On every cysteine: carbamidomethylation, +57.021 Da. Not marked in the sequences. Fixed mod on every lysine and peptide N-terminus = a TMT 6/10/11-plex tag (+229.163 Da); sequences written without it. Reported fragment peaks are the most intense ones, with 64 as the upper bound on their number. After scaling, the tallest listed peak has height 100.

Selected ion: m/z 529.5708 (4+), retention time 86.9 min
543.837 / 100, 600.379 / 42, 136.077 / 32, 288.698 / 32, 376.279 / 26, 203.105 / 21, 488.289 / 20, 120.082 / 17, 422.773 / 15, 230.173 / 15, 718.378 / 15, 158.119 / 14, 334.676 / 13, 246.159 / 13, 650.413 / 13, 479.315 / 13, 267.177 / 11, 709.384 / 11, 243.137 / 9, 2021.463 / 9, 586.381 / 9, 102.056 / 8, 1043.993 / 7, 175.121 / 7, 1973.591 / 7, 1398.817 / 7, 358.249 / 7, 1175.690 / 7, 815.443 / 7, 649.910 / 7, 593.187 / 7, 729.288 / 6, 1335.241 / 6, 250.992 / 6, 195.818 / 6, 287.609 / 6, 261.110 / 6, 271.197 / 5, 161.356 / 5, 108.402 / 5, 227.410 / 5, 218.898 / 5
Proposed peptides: {"KQELELVVTELEAR": 0.99}
Modifications: only the fixed ones; Calculated monoisotopic mass: 2114.2353 Da; Error: +8.9 ppm; Cleavages seen: 10 of 13; Protein: Myosin-14 (Myh14, Q6URW6); Residues whose order the peaks leave open: K1-Q2, T9-E10, L11-E12
Fragment matches:
543.837 / 100 <b5++>, 600.379 / 42 <b6++>, 136.077 / 32 <?>, 288.698 / 32 <?>, 376.279 / 26 <?>, 203.105 / 21 <?>, 488.289 / 20 <y4>, 120.082 / 17 <?>, 422.773 / 15 <b3++>, 230.173 / 15 <whole tag>, 718.378 / 15 <y6>, 158.119 / 14 <?>, 334.676 / 13 <?>, 246.159 / 13 <y2>, 650.413 / 13 <?>, 479.315 / 13 <b4++>, 267.177 / 11 <?>, 709.384 / 11 <?>, 243.137 / 9 <int(EL)>, 2021.463 / 9 <?>, 586.381 / 9 <?>, 102.056 / 8 <immonium E>, 1043.993 / 7 <?>, 175.121 / 7 <y1>, 1973.591 / 7 <?>, 1398.817 / 7 <?>, 358.249 / 7 <b2++>, 1175.690 / 7 <?>, 815.443 / 7 <?>, 649.910 / 7 <b7++>, 593.187 / 7 <?>, 729.288 / 6 <?>, 1335.241 / 6 <?>, 250.992 / 6 <?>, 195.818 / 6 <?>, 287.609 / 6 <?>, 261.110 / 6 <?>, 271.197 / 5 <?>, 161.356 / 5 <?>, 108.402 / 5 <?>, 227.410 / 5 <?>, 218.898 / 5 <?>

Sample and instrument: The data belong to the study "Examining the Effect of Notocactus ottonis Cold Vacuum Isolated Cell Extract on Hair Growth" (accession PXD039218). Protease: trypsin. Run on Q Exactive, fragmented with HCD.